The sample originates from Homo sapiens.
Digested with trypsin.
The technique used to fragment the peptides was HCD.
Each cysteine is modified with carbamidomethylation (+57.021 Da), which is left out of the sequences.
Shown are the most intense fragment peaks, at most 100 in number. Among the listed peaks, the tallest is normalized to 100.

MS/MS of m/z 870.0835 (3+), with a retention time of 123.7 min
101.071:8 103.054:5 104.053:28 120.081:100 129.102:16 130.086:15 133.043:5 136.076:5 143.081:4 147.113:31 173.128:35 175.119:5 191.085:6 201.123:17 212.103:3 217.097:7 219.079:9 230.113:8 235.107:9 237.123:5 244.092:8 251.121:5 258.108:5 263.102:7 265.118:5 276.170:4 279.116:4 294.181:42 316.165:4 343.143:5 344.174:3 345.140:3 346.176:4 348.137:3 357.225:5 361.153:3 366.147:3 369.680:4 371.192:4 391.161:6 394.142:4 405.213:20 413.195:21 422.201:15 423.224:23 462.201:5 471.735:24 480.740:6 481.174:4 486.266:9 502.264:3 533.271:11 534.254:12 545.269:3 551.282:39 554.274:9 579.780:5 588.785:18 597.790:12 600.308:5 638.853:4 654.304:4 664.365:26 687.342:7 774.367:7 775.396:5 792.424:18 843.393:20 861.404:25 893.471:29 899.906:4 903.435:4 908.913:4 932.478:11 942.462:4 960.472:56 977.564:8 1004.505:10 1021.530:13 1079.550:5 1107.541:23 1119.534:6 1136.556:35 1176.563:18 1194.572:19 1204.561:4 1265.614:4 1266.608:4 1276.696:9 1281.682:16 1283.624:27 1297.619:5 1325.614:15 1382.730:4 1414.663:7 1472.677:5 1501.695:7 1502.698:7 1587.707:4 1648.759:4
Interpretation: RTVEGGSSSVFSMFDQTQIQEFK
Estimated confidence: confident, 99%
Molecular formula: C113H174N30O39S | Share of listed intensity explained: 89% | Backbone bonds with an ion: 19 of 22 | Source protein: Myosin regulatory light chain 11 (MYL11, Q96A32) | Taxon: Homo sapiens | Precursor neutral mass: 2607.229 Da
Identified fragments:
  147.11 y1+
  294.18 y2+
  423.22 y3+
  551.28 y4+
  664.37 y5+
  792.42 y6+
  893.47 y7+
  1021.53 y8+
  1136.56 y9+
  1283.62 y10+
  1414.66 y11+
  1501.70 y12+
  1648.76 y13+
  357.23 b3+
  486.27 b4+
  600.31 b6+
  687.34 b7+
  344.17 b7++
  774.37 b8+
  861.40 b9+
  960.47 b10+
  480.74 b10++
  1107.54 b11+
  554.27 b11++
  1194.57 b12+
  597.79 b12++
  1325.61 b13+
  1472.68 b14+
  1587.71 b15+
  908.91 b17++
  129.10 y1-H2O+
  130.09 y1-NH3+
  276.17 y2-H2O+
  405.21 y3-H2O+
  533.27 y4-H2O+
  534.25 y4-NH3+
  775.40 y6-NH3+
  1004.51 y8-NH3+
  502.26 y8-H2O++
  1119.53 y9-NH3+
  1265.61 y10-H2O+
  1266.61 y10-NH3+
  843.39 b9-H2O+
  422.20 b9-H2O++
  942.46 b10-H2O+
  471.74 b10-H2O++
  545.27 b11-H2O++
  1176.56 b12-H2O+
  588.79 b12-H2O++
  654.30 b13-H2O++
  899.91 b17-H2O++
  932.48 a10+
  1079.55 a11+
  1297.62 a13+
  173.13 int. TV-CO
  191.09 int. SM-CO
  201.12 int. TV
  212.10 int. QT-H2O
  217.10 int. FS-H2O
  219.08 int. SM
  230.11 int. QT
  235.11 int. FS
  244.09 int. DQ
  251.12 int. MF-CO
  258.11 int. QE
  263.10 int. FD
  279.12 int. MF
  345.14 int. DQT
  348.14 int. FSM-H2O
  366.15 int. FSM
  371.19 int. IQE
  391.16 int. FDQ
  394.14 int. MFD
  481.17 int. SMFD
  101.07 imm(Q)
  104.05 imm(M)
  120.08 imm(F)
  1502.70 y12+ iso1